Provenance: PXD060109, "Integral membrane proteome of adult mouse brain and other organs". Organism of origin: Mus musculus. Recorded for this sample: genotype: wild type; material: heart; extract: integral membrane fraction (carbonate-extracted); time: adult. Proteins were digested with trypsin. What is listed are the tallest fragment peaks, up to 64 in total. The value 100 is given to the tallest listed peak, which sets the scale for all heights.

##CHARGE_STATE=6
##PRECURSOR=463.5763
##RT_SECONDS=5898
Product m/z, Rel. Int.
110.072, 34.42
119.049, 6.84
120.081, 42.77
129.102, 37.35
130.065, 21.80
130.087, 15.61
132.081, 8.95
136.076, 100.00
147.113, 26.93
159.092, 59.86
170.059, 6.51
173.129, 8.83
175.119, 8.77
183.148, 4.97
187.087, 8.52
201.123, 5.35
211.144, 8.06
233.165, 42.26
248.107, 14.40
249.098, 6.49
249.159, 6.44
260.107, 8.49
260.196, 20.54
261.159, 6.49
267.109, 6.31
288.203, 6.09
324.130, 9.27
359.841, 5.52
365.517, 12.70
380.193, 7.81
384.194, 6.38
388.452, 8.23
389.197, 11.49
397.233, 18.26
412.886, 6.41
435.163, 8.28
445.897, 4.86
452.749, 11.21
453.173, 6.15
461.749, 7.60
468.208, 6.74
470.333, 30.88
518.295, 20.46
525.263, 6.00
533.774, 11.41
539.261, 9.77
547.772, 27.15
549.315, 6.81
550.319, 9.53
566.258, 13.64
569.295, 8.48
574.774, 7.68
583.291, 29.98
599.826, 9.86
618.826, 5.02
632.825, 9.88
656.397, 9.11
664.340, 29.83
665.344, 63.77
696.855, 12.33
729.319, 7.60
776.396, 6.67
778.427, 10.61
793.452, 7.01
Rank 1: KTVAYHEAGHAVAGWYLEHADPLLK [0.99]
Elemental formula: C129H190N34O35
Theoretical neutral mass: 2775.4133 Da
From protein: Mitochondrial inner membrane m-AAA protease component AFG3L2 (Afg3l2, Q8JZQ2)
Location: 568-592
Species: Mus musculus
Residues the ladder does not order: K1-H10, A20-D21, P22-L23
Fragment assignments:
136.076 → imm Y
159.092 → imm W
129.102 → y_1-H2O
110.072 → imm H
470.333 → y_4
583.291 → b_11²⁺
547.772 → b_10²⁺
147.113 → y_1
260.196 → y_2
518.295 → y_9²⁺
397.233 → y_7²⁺
130.087 → y_1-NH3
365.517 → b_10³⁺
696.855 → b_14²⁺
389.197 → b_11³⁺
452.749 → y_8-H2O²⁺
632.825 → b_12²⁺
599.826 → y_10²⁺
539.261 → b_10-NH3²⁺
324.130 → int(HAD)
656.397 → y_6
173.129 → int(TV-CO)
211.144 → int(PL)
380.193 → int(LEH)
574.774 → b_11-NH3²⁺
461.749 → y_8²⁺
793.452 → y_7
249.098 → int(HE-H2O)
267.109 → int(HE)
453.173 → int(EHAD)
201.123 → int(TV)
183.148 → int(PL-CO)
445.897 → b_13³⁺